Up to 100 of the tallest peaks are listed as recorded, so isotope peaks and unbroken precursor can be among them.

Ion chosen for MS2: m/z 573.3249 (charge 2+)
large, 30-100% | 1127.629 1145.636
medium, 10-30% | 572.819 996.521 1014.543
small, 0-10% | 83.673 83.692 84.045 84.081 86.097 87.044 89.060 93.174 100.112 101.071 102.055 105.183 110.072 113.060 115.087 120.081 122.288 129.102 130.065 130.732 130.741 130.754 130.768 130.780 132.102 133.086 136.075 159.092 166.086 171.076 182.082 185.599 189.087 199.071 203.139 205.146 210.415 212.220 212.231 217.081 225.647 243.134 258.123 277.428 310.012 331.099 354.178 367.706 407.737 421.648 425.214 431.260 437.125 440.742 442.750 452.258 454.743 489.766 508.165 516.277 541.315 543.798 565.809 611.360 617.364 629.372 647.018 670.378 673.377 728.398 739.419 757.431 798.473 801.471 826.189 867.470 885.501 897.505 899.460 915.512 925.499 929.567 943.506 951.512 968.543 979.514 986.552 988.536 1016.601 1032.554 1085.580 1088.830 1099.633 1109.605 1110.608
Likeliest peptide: ESKKRQWAL (near certain)
Precursor mass error: -0.0 ppm
Protein: Aurora kinase A (AURKA, O14965)
Neutral mass: 1144.635 Da
Stretches of unproven order: none
Annotation: imm E-H2O 84.045, imm K-NH3 84.081, imm L/I 86.097, imm Q 101.071, a1 102.055, y1 132.102, imm W 159.092, a2 189.087, b2-H2O 199.071, y2 203.139, b2 217.081, b5-H2O 611.360, b5 629.372, y5 673.377, b6-H2O 739.419, b6 757.431, y6 801.471, a7 915.512, b7-H2O 925.499, y7 929.567, b7 943.506, a8 986.552, b8 1014.543, y8 1016.601, prec 1145.636

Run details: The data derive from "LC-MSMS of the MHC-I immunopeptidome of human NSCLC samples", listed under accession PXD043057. Sample: Homo sapiens. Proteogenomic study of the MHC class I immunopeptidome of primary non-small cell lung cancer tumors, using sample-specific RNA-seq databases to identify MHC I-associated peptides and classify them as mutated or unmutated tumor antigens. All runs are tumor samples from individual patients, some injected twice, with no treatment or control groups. Recorded for this sample: material: lung tumor tissue; clinical group: non-small cell lung carcinoma; extract: MHC class I immunoprecipitation (W6/32), eluted peptides. Which protease was used? None; the peptides were measured undigested. Acquisition instrument: orbitrap.